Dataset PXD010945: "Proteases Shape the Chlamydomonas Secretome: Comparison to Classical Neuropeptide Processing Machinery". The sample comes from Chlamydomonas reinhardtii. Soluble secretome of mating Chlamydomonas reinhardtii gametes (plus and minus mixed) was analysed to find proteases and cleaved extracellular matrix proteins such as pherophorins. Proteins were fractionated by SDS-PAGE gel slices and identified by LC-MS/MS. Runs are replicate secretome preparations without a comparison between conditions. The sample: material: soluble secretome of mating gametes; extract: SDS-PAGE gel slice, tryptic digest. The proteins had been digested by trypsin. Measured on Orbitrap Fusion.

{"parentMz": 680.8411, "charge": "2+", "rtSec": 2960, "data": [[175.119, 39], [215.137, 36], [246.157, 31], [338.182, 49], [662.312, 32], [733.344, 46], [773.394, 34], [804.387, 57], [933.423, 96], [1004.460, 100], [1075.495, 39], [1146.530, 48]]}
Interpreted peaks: y1 at 175.12 | y2 at 246.16 | y6 at 662.31 | y7 at 733.34 | y8 at 804.39 | y9 at 933.42 | y10 at 1004.46 | y11 at 1075.50 | y12 at 1146.53 | b2 at 215.14
Interpretation: LTAAAEAATEADAR
How sure: secure
Chemical formula: C55H93N17O23; Theoretical neutral mass: 1359.6630 Da; Precursor error: +3.4 ppm; Matched intensity: 86%; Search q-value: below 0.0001